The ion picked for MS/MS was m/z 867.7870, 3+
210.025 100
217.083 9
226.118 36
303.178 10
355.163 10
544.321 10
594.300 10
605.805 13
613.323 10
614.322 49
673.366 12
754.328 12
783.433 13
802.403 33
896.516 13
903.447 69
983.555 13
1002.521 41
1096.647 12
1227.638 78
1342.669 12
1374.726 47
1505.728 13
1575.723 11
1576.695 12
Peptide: GLLGDKAQISIYDPQVTEEQIQR 0.99
PTMs: none; Molecular formula: C113H185N31O39; Calculated monoisotopic mass: 2600.3446 Da; Explained intensity: 73%; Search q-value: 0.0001; Observed mass: 2600.339 Da
Peak labels:
- internal PQ, 226.118
- y2, 303.178
- y4, 544.321
- y10-NH3(2+), 605.805
- y10(2+), 614.322
- y5, 673.366
- b8, 783.433
- y6, 802.403
- b9, 896.516
- y7, 903.447
- b10, 983.555
- y8, 1002.521
- b11, 1096.647
- y10, 1227.638
- y11, 1342.669
- b13, 1374.726
- y12, 1505.728

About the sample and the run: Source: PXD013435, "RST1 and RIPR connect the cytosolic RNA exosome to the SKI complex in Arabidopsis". Organism(s): Arabidopsis thaliana. Conditions of this sample: strain: Col-0; material: flower buds. Enzyme: trypsin. The instrument was Q Exactive.